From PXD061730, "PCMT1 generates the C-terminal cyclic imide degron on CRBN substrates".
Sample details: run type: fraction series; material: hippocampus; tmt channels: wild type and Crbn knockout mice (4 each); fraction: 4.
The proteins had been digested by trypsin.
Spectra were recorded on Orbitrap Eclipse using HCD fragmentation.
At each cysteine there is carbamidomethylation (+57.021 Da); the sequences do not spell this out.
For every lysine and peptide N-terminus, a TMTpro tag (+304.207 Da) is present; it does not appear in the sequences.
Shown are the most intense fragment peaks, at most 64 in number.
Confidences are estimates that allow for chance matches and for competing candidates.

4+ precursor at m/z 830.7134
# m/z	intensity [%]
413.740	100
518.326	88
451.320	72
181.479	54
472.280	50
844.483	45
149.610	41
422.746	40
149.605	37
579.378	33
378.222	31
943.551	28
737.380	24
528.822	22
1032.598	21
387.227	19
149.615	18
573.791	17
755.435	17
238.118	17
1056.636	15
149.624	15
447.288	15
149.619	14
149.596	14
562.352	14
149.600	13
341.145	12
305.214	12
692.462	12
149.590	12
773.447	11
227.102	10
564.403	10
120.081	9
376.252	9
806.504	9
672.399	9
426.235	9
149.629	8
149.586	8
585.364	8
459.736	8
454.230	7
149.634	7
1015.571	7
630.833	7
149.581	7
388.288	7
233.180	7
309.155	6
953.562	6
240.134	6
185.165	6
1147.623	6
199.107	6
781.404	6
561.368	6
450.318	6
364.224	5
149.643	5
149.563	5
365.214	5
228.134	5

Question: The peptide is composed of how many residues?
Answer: A total of 27 residues.

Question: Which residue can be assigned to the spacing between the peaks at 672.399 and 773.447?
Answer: Delta = 101.048; match: threonine (T) (residue mass 101.048).

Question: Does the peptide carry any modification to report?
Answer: No, none.

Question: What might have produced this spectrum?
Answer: AAAPGTAVLLVTANVGSLFDDPENLQK, 0.99

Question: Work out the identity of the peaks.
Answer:
518.326  b3
451.320  y1
844.483  b7
579.378  y2
943.551  b8
1032.598  y6
755.435  b6-H2O
1056.636  b9
447.288  b2
562.352  y2-NH3
341.145  internal PEN
305.214  whole tag
692.462  y3
773.447  b6
120.081  Imm-F
376.252  b1
806.504  y4
672.399  b5
426.235  internal PGTAV
454.230  internal PENL
1015.571  y6-NH3
240.134  internal AAP
1147.623  y7
561.368  y2-H2O

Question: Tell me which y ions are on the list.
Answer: y1, y2, y3, y4, y6 and y7.